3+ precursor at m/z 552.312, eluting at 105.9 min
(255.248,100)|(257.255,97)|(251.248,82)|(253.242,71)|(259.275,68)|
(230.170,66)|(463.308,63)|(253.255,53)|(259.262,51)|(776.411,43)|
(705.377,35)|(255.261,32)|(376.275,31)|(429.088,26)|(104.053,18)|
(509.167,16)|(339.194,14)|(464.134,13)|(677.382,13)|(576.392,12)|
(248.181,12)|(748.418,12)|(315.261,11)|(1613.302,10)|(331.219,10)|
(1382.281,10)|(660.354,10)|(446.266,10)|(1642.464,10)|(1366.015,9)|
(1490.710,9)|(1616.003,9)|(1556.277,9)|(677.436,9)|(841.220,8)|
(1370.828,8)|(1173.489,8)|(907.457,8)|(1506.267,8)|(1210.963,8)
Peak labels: {"376.275": "y1 +K[TMT6plex]", "463.308": "y2 +S", "576.392": "y3 +I", "677.436": "y4 +T", "331.219": "b1 +[TMT6plex]-T", "705.377": "b4 +NPY", "776.411": "b5 +A", "907.457": "b6 +M", "677.382": "a4", "748.418": "a5", "104.053": "immonium M", "230.170": "cleaved tag"}
Peptide call: [TMT6plex]-TNPYAMATISK[TMT6plex]
Probability correct: 99%
Chemical formula: C68[13C]8H125N15[15N]2O21S
Theoretical neutral mass: 1653.9166 Da
Explained intensity: 29%
Bond coverage: 8 of 10
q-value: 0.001
Residues the ladder does not order: N2-Y4

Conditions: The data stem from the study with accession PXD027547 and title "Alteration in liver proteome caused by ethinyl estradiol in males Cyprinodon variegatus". Origin (species): Cyprinodon variegatus. The sample: run type: fraction series; material: liver; sex: male; TMT mix: 5 ethinyl estradiol 100 ng/L pools and 5 solvent control (DMSO) pools; time: 7 days exposure. Peptides were produced with trypsin as the protease. The mass spectrometer used for acquisition was LTQ Orbitrap Elite.